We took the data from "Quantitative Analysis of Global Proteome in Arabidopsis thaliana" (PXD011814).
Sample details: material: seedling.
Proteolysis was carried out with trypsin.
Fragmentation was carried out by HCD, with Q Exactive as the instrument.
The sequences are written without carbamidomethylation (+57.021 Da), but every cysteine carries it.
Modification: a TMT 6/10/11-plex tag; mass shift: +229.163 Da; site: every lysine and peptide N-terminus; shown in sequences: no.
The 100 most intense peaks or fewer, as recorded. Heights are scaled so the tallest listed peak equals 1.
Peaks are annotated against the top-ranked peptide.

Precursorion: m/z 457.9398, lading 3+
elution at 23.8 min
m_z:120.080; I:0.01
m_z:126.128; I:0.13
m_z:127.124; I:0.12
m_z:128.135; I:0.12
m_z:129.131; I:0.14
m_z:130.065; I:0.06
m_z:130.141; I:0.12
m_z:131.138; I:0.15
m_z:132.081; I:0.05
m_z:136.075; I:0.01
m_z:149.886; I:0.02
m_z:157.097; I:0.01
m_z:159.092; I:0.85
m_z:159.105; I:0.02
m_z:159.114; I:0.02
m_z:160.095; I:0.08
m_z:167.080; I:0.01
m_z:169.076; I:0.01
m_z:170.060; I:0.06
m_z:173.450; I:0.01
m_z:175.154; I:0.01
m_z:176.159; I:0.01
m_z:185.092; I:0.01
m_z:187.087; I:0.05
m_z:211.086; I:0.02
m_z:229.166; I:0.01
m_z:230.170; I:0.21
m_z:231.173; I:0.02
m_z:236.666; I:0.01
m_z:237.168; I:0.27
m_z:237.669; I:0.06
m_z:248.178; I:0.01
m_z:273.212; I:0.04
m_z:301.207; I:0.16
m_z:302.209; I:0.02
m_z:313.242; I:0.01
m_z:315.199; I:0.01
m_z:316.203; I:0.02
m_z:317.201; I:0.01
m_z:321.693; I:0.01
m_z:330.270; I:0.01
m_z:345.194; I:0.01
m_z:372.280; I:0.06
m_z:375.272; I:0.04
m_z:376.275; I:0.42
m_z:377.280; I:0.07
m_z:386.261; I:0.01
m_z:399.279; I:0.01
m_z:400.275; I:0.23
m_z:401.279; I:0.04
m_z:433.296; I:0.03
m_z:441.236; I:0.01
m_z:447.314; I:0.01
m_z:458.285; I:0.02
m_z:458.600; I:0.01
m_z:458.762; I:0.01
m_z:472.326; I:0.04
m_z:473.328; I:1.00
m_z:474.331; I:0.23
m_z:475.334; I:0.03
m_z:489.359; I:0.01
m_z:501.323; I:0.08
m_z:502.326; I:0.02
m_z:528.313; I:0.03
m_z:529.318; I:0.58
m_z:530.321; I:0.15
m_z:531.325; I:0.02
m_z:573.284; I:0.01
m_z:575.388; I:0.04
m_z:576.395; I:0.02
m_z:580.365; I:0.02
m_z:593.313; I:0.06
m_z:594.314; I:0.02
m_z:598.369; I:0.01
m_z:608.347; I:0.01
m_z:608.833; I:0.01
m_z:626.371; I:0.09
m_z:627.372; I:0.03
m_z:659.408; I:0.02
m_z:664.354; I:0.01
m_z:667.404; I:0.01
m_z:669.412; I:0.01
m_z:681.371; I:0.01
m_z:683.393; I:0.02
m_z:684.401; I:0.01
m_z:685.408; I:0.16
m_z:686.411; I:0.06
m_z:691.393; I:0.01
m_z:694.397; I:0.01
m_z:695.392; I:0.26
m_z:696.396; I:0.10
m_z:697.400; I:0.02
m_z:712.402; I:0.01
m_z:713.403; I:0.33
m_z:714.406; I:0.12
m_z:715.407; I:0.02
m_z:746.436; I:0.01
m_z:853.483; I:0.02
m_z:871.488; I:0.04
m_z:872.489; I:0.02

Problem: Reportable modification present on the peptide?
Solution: No, none.

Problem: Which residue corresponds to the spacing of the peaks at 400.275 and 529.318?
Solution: They sit 129.043 apart, and that matches glutamate (E) (residue mass 129.043).

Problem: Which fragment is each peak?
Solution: 376.28 is y1+, 473.33 is y2+, 237.17 is y2++, 659.41 is y3+, 746.44 is y4+, 301.21 is b1+, 400.28 is b2+, 529.32 is b3+, 626.37 is b4+, 713.40 is b5+, 321.69 is y3-NH3++, 695.39 is b5-H2O+, 273.21 is a1+, 372.28 is a2+, 501.32 is a3+, 685.41 is a5+, 157.10 is int PS-CO, 167.08 is int PS-H2O, 185.09 is int PS, 159.09 is immonium W, 230.17 is tag ion, 126.13 is reporter, 127.12 is reporter, 128.14 is reporter, 129.13 is reporter, 130.14 is reporter, 131.14 is reporter, 160.10 is immonium W iso1, 231.17 is tag ion iso1, 237.67 is y2++ iso1, 302.21 is b1+ iso1, 377.28 is y1+ iso1, 401.28 is b2+ iso1, 474.33 is y2+ iso1, 475.33 is y2+ iso2, 502.33 is a3+ iso1, 530.32 is b3+ iso1, 531.33 is b3+ iso2, 627.37 is b4+ iso1, 686.41 is a5+ iso1, 696.40 is b5-H2O+ iso1, 697.40 is b5-H2O+ iso2, 714.41 is b5+ iso1, 715.41 is b5+ iso2

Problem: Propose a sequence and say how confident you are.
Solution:
  AVEPSWPK (very high)

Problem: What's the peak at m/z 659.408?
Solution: Identity of m/z 659.408: y3+ - the last 3 residues (WPK), charge 1+.

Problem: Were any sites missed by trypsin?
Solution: Zero missed sites.

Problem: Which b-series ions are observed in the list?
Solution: b1, b2, b3, b4 and b5.

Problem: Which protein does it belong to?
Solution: Probable cytosolic oligopeptidase A (CYOP, Q949P2), residues 50 to 57; number of other genes with the same peptide: 1.